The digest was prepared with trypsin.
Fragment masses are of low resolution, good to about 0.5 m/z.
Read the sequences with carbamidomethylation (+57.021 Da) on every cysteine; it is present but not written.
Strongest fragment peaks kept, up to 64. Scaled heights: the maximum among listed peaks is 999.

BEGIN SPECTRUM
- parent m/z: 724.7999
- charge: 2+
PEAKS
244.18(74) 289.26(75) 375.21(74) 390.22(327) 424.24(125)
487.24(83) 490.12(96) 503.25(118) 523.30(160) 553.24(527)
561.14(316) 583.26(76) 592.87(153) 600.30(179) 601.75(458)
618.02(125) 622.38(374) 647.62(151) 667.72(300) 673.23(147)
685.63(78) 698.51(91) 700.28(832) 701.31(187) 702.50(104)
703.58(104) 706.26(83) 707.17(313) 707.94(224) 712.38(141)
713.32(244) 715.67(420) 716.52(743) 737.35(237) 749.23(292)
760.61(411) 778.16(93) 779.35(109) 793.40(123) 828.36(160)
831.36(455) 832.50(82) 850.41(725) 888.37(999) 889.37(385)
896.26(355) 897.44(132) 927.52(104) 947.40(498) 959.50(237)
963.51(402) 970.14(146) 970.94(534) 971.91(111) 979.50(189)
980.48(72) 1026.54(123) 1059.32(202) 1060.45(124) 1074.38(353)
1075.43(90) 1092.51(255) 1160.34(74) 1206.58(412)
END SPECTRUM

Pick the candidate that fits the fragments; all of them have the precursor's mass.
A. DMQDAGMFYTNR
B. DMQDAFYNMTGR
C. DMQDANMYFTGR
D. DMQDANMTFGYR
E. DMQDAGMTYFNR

Choose A, DMQDAGMFYTNR. How many b and y ions does each candidate match? 18 for A, 9 for B, 8 for C, 8 for D and 15 for E.

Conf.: high
Marked peaks: 888.37 = y7, 700.28 = y5, 553.24 = y4, 601.75 = y10^2, 831.36 = y6, 715.67 = parent-18^2, 889.37 = y7 iso1, 896.26 = b8, 1074.38 = y9, 390.22 = y3, 561.14 = b5, 667.72 = y11^2, 749.23 = b7, 959.50 = y8, 1059.32 = b9, 701.31 = y5 iso1, 592.87 = y10-18^2, 897.44 = b8 iso1, 1060.45 = b9 iso1, 490.12 = b4, 1075.43 = y9 iso1, 832.50 = y6 iso1, 289.26 = y2, 375.21 = b3, 1160.34 = b10